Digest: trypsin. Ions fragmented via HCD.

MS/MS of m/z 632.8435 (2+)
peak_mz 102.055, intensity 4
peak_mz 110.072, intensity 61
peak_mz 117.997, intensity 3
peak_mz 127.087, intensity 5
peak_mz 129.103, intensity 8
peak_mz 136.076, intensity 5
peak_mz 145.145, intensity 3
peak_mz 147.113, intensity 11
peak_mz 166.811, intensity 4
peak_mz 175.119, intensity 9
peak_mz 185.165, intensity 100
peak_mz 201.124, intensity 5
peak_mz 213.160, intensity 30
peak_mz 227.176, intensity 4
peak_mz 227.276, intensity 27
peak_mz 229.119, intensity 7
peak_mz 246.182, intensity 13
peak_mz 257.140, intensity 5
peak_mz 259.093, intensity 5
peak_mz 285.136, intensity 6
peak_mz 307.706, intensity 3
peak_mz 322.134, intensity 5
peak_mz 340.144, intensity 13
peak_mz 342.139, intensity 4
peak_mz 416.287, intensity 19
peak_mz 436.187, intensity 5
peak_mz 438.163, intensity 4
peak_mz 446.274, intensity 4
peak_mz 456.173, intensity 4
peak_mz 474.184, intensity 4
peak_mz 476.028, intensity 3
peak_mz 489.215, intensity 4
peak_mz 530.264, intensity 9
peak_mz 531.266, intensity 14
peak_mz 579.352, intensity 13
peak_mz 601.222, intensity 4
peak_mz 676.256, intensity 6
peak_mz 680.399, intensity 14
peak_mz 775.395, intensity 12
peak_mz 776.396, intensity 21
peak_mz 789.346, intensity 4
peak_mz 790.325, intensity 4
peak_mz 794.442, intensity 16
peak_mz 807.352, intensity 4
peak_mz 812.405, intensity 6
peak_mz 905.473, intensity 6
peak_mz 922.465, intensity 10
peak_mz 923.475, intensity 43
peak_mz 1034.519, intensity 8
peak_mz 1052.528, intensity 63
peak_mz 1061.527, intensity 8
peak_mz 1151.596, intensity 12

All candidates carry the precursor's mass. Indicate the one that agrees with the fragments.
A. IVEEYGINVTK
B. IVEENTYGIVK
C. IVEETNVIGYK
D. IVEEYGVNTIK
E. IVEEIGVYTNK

B.

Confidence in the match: 0.99
Fragment ions: 147.113 -> y1, 246.182 -> y2, 416.287 -> y4, 579.352 -> y5, 680.399 -> y6, 794.442 -> y7, 1052.528 -> y9, 1151.596 -> y10, 213.160 -> b2, 129.103 -> y1-H2O, 905.473 -> y8-H2O, 1034.519 -> y9-H2O, 185.165 -> a2, 201.124 -> int(VE-CO), 229.119 -> int(VE), 259.093 -> int(EE), 436.187 -> int(NTYG), 474.184 -> int(EENT), 102.055 -> imm. E, 136.076 -> imm. Y